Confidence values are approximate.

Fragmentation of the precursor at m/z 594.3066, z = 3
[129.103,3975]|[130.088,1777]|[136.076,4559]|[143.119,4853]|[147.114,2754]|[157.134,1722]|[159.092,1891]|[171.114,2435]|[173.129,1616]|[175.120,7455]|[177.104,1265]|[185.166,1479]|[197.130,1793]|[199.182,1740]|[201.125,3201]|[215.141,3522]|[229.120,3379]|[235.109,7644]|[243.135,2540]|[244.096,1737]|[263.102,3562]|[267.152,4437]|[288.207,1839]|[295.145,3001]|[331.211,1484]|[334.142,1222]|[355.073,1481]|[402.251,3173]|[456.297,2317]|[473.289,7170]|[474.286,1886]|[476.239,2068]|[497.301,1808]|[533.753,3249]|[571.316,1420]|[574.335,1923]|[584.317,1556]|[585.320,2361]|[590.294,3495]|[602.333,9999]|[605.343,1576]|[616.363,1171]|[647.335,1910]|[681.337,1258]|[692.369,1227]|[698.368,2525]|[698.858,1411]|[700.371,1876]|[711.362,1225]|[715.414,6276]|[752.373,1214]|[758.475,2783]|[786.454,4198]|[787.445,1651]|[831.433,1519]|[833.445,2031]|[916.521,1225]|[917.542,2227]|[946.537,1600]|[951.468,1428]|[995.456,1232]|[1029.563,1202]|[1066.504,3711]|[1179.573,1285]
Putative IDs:
* FFVADTANEALEAAK(fo)R - 90%
Calculated mass: 1779.8792 Da; Precursor mass error: +10.5 ppm; Matched intensity: 34%; Protein match: Succinate--CoA ligase [GDP-forming] subunit beta, mitochondrial (SUCLG2, Q96I99); Position in protein: 59-74; Protein's organism: Homo sapiens; Order taken from the database: V3-T6, N8-E9
Peak labels: 175.120 y1, 267.152 a2, 295.145 b2, 331.211 y2, 402.251 y3, 473.289 y4, 584.317 y5-H2O, 602.333 y5, 681.337 b6, 715.414 y6, 752.373 b7, 786.454 y7, 995.456 b9, 1066.504 b10, 1179.573 b11

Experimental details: The sample was prepared from Homo sapiens. Sample conditions: material: kidney biopsy, formalin-fixed paraffin-embedded; clinical group: focal segmental glomerulosclerosis (children). Proteins were cut into peptides with trypsin. MS/MS on Q Exactive HF, fragmentation by HCD.